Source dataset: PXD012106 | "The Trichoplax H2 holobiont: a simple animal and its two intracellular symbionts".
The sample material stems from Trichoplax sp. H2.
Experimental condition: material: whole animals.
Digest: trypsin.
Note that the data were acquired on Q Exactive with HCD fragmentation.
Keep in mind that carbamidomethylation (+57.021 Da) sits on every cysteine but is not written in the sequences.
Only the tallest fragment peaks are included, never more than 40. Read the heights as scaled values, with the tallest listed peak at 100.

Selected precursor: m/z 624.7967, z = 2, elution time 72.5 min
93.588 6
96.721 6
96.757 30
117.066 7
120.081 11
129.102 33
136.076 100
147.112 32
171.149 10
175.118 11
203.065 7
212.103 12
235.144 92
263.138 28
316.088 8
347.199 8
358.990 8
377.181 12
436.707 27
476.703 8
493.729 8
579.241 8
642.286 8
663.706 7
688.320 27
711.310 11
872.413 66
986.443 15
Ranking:
1. YVNPSPEDATR [0.99]
Modifications: none
Elemental formula: C53H81N15O20
Calculated monoisotopic mass: 1247.5782 Da
Source protein: EF-hand domain-containing protein 1 (TRIADDRAFT_38534, B3SDH5)
Position in protein: 422-432
Neutral mass: 1247.579 Da
Order not shown by the fragments: Y1-V2, P4-S5, P6-D8, A9-T10
Fragment annotation:
imm. Y 136.076
y1 175.118
internal NP 212.103
a2 235.144
b2 263.138
y3 347.199
b3 377.181
y8++ 436.707
y9++ 493.729
y6 688.320
y8 872.413
y9 986.443